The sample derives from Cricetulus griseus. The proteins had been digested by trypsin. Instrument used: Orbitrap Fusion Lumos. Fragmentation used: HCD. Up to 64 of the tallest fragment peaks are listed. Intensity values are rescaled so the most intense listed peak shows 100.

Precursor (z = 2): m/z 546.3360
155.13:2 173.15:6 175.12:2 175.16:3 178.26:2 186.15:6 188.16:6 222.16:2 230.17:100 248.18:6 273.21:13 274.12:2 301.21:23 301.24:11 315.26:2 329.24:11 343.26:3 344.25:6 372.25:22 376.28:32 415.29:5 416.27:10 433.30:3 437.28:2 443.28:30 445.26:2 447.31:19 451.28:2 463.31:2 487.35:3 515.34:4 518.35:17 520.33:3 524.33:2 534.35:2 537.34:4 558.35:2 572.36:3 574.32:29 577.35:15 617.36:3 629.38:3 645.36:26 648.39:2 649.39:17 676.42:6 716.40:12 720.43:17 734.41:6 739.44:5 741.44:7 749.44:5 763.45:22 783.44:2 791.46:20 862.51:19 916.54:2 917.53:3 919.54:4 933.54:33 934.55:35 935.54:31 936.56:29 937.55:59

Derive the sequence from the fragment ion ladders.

Neutral precursor mass: 1090.657 Da, from m/z 546.3360 at charge 2+.

The y ions, taken from the C-terminus, build up from water plus a proton (19.018):
y1 376.28: +357.26 = K(+229.16)
y2 447.31: +71.03 = A
y3 518.35: +71.04 = A
y4 649.39: +131.04 = M
y5 720.43: +71.04 = A
y6 791.46: +71.03 = A
Last y -> MH+ (whole peptide): 300.20 = A with the terminal +229.16

From a start of one proton (1.007), the b ions read from the N-terminal end:
b1 301.21: +300.20 = A with the terminal +229.16
b2 372.25: +71.04 = A
b3 443.28: +71.03 = A
b4 574.32: +131.04 = M
b5 645.36: +71.04 = A
b6 716.40: +71.04 = A
Remaining mass between the last b ion and MH+ - H2O: 357.25 = K(+229.16)

The assignment is [TMT6plex]-AAAMAAK[TMT6plex], and calculation gives its mass as 1090.657 Da.

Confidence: confident, 99%
Fragment annotation:
m/z 230.17: tag ion
m/z 273.21: a(1)
m/z 274.12: int(AAM)
m/z 301.21: b(1)
m/z 344.25: a(2)
m/z 372.25: b(2)
m/z 376.28: y(1)
m/z 415.29: a(3)
m/z 443.28: b(3)
m/z 447.31: y(2)
m/z 518.35: y(3)
m/z 574.32: b(4)
m/z 617.36: a(5)
m/z 645.36: b(5)
m/z 649.39: y(4)
m/z 716.40: b(6)
m/z 720.43: y(5)
m/z 791.46: y(6)